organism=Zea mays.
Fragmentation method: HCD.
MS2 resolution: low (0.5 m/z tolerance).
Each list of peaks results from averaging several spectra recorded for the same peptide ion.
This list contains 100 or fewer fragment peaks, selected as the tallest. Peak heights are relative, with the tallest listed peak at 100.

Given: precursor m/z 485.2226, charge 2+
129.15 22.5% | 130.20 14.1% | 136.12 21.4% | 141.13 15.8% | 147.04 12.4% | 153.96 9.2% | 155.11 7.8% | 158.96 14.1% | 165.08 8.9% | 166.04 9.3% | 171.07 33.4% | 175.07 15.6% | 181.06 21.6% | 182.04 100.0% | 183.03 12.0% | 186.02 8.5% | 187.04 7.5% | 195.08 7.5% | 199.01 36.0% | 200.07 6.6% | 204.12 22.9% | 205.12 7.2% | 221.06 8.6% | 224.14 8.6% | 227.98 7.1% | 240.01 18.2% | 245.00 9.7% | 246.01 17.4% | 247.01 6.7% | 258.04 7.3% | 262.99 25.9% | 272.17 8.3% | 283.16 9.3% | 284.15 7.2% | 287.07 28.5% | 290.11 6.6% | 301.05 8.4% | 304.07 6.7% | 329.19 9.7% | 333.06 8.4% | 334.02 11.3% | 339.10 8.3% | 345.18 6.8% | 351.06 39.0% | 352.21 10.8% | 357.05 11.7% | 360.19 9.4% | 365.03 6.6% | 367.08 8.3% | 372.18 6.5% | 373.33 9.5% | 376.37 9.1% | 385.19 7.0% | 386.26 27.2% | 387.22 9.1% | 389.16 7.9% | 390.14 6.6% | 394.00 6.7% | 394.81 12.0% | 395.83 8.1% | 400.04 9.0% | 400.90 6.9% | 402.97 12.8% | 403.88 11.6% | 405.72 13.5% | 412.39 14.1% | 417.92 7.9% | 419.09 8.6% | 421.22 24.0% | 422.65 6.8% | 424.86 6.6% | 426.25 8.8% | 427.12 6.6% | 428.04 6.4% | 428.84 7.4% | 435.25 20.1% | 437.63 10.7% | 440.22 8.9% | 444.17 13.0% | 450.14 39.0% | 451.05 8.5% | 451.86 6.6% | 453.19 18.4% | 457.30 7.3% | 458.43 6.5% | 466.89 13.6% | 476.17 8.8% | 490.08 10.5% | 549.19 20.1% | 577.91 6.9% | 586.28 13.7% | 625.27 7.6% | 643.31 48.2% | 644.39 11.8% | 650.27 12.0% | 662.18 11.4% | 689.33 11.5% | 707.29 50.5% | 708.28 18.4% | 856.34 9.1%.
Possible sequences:
  DM[+15.9949]GTVVM[+15.9949]GK (prob. 0.99)
Modifications: oxidation on M2 and oxidation on M7; Elemental formula: C38H68N10O15S2; Intensity explained: 23%; Bond coverage: 7 of 8; Residues whose order the peaks leave open: D1-M2
Peak labels: {"147.04": "y1", "186.02": "y2-H2O", "204.12": "y2", "245.00": "b2-H2O", "262.99": "b2", "333.06": "y3-H2O", "334.02": "y3-NH3", "351.06": "y3", "352.21": "y3 iso1", "450.14": "y4", "451.05": "y4 iso1", "476.17": "precursor-H2O++", "549.19": "y5", "650.27": "y6", "689.33": "y7-H2O", "707.29": "y7", "708.28": "y7 iso1"}